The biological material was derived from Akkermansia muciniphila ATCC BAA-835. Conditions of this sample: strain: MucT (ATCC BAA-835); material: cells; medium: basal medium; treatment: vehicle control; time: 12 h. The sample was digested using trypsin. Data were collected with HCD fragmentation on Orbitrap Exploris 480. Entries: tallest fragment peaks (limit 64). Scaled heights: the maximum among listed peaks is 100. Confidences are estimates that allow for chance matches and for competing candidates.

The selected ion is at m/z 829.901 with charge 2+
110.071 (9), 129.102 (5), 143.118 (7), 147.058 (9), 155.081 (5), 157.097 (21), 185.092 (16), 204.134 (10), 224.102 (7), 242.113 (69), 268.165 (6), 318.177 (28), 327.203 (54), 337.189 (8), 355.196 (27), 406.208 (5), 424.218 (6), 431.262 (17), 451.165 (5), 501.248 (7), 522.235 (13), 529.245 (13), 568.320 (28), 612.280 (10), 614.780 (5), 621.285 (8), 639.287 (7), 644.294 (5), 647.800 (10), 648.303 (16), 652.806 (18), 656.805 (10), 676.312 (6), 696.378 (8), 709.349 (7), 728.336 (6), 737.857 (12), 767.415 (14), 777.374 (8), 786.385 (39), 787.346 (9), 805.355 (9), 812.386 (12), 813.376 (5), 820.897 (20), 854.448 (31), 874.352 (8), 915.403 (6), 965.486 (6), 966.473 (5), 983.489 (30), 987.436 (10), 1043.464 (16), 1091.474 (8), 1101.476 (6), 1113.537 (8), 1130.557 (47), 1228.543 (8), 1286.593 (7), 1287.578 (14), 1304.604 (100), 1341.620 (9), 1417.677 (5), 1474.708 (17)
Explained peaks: 1304.604 y11, 242.113 b3, 327.203 a4, 1130.557 y10, 786.385 y14++, 854.448 y8, 983.489 y9, 568.320 y5, 318.177 y3, 355.196 b4, 157.097 a2, 820.897 precursor-H2O++, 652.806 y11++, 431.262 y4, 1474.708 y13, 185.092 b2, 767.415 y7, 1287.578 y11-NH3, 529.245 b5, 737.857 y13++, 204.134 y2, 1341.620 b12, 787.346 b7-H2O, 805.355 b7, 110.071 immonium H, 1228.543 b11, 777.374 y14-H2O++, 337.189 b4-H2O, 1091.474 b10, 1113.537 y10-NH3, 696.378 y6, 709.349 y12++, 501.248 a5, 224.102 b3-H2O, 1286.593 y11-H2O, 728.336 b13++, 268.165 int. PGI, 965.486 y9-H2O, 676.312 b6, 614.780 b11++, 155.081 int. PG, 1417.677 y12, 129.102 y1-H2O, 451.165 int. C[Propionamide]FE, 644.294 y11-NH3++
Hits:
1. SPGIC[Propionamide]FESAQHLNGK	probable, 90%
Modifications: propionamide on C5; Molecular formula: C71H111N21O23S; Calculated mass: 1657.7882 Da; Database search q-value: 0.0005; Protein: DNA-directed RNA polymerase subunit beta (rpoB, B2UQY2); Location: 139-153; Taxon: Akkermansia muciniphila; Measured neutral mass: 1657.787 Da; Stretches of unproven order: G14-K15